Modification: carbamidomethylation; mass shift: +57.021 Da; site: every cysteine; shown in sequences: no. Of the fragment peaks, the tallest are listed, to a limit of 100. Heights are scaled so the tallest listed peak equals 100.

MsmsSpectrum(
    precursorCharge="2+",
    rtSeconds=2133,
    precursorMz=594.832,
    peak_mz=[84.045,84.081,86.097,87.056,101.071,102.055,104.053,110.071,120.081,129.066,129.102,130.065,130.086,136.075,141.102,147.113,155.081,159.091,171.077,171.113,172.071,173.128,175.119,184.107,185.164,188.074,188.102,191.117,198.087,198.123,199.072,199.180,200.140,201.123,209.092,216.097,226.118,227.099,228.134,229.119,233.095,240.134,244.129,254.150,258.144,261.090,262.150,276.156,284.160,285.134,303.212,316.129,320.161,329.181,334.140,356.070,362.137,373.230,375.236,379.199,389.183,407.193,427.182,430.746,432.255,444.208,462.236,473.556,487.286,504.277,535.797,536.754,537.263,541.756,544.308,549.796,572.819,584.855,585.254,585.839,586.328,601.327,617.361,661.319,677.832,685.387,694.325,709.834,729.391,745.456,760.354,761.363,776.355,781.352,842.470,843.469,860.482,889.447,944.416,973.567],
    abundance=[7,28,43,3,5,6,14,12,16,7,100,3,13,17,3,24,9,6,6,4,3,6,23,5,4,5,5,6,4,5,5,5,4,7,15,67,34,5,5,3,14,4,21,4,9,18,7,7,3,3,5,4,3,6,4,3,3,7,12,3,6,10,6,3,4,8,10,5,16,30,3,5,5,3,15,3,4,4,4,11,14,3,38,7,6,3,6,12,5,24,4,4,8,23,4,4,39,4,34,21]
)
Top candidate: TNLDKIELSR
Estimated confidence: 99%
Alternatives: none in contention
Calculated monoisotopic mass: 1187.6510 Da
Matched intensity: 40%
Taxon: Nasonia vitripennis
Residues the ladder does not order: none
Peak assignments: y1 at 175.12; y2 at 262.15; y3 at 375.24; y4 at 504.28; y5 at 617.36; y6 at 745.46; y6++ at 373.23; y7 at 860.48; y7++ at 430.75; y8 at 973.57; y8++ at 487.29; y9++ at 544.31; b2 at 216.10; b3 at 329.18; b4 at 444.21; b6 at 685.39; y7-H2O at 842.47; y9-NH3++ at 535.80; b2-H2O at 198.09; b2-NH3 at 199.07; b4-NH3 at 427.18; a2 at 188.10; imm. E-H2O at 84.05; imm. K-NH3 at 84.08; imm. L/I at 86.10; imm. N at 87.06; imm. E at 102.06; y7-H2O isotope at 843.47

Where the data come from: The sample was prepared from Nasonia vitripennis. Protease for the digest: trypsin. The peptides were measured on Q Exactive HF.